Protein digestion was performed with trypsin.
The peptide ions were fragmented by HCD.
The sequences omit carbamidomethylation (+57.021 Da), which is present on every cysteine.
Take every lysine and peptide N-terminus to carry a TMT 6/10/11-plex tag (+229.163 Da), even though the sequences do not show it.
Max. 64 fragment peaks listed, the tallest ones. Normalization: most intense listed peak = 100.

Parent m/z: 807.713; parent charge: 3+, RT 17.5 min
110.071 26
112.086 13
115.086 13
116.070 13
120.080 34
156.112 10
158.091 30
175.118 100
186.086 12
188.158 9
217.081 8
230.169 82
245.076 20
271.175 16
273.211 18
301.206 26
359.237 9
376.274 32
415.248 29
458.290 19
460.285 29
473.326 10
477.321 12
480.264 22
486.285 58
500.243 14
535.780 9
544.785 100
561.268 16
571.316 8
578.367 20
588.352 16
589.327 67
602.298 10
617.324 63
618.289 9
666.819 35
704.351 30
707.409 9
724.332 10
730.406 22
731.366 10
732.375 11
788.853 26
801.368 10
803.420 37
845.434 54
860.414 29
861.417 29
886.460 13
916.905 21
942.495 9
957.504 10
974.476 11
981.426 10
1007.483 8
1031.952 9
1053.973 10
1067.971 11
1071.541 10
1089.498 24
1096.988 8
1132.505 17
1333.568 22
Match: ANAMLDEDEDERVDETALR
Posterior probability: 99%
Mods: only the fixed ones | Molecular formula: C95[13C]4H162N27[15N]O40S | Explained intensity: 73% | Cleavages seen: 17 of 18 | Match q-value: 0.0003 | Neutral mass: 2420.117 Da
Assigned peaks:
175.118: y1
359.237: y3
460.285: y4
589.327: y5
704.351: y6
803.420: y7
480.264: y8++
544.785: y9++
602.298: y10++
666.819: y11++
724.332: y12++
788.853: y13++
301.206: b1
415.248: b2
486.285: b3
617.324: b4
730.406: b5
845.434: b6
974.476: b7
1089.498: b8
1333.568: b10
916.905: b14++
981.426: b15++
1031.952: b16++
158.091: y1-NH3
271.175: y2-NH3
571.316: y5-H2O
942.495: y8-NH3
1071.541: y9-NH3
535.780: y9-H2O++
273.211: a1
458.290: a3
186.086: int NA
217.081: int DE-CO
245.076: int DE
500.243: int DERV
112.086: imm. R-NH3
230.169: whole tag